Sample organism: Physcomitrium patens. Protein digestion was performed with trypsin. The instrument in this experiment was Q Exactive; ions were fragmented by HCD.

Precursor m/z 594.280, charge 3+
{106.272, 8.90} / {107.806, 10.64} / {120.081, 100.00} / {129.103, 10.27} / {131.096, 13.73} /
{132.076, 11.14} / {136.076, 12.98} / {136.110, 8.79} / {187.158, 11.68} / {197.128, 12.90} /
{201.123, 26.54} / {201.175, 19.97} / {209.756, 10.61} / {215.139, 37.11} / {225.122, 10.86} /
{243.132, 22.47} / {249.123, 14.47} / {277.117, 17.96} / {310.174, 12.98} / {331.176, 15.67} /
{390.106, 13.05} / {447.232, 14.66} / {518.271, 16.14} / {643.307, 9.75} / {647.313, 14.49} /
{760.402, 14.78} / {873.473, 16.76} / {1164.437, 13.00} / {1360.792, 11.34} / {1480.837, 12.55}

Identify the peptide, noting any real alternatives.
ELFENC[Carbamidomethyl]DILEAHYK [99%]

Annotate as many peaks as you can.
{"immonium F": 120.08, "a2": 215.14, "b2": 243.13, "int. FE": 277.12, "y7": 873.47, "y4": 518.27, "y6": 760.40, "y3": 447.23, "y5": 647.31, "int. FE-CO": 249.12, "int. NC[Carbamidomethyl]D": 390.11, "immonium Y": 136.08, "y2": 310.17, "b2-H2O": 225.12, "y1-H2O": 129.10}

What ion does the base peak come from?
The peak at m/z 120.081 belongs to immonium F, i.e. the immonium ion of phenylalanine.

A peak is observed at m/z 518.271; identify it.
The peak at m/z 518.271 is assigned to y4, which represents the last 4 residues (AHYK), charge 1+.

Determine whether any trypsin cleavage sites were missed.
Zero missed sites.